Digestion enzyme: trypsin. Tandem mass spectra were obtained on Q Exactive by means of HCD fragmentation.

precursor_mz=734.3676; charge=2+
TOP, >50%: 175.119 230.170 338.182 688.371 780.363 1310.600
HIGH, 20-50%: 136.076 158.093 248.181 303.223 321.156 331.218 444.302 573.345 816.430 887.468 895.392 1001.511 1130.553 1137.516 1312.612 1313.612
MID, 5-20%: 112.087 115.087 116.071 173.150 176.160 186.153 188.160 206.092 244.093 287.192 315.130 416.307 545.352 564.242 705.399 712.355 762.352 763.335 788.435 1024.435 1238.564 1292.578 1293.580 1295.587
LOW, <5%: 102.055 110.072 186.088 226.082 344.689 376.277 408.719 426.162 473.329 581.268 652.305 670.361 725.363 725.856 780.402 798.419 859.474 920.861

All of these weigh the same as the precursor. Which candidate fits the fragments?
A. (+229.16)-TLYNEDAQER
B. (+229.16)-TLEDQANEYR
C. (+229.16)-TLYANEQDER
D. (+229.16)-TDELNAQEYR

Candidate B. Count the b and y ions that match: 5 for A, 16 for B, 5 for C and 8 for D.

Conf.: 99%
Fragment ions:
102.06  imm. E
112.09  imm. R-NH3
136.08  imm. Y
158.09  y1-NH3
175.12  y1
186.09  internal AN
230.17  tag ion
244.09  internal DQ
303.22  a1
315.13  internal DQA
321.16  y2-NH3
331.22  b1
338.18  y2
416.31  a2
444.30  b2
545.35  a3
564.24  y4-NH3
573.35  b3
581.27  y4
652.31  y5
670.36  b4-H2O
688.37  b4
725.36  precursor-H2O++
725.86  precursor-NH3++
762.35  y6-H2O
763.34  y6-NH3
780.36  y6
788.44  a5
798.42  b5-H2O
816.43  b5
859.47  a6
887.47  b6
895.39  y7
1001.51  b7
1024.44  y8
1130.55  b8
1137.52  y9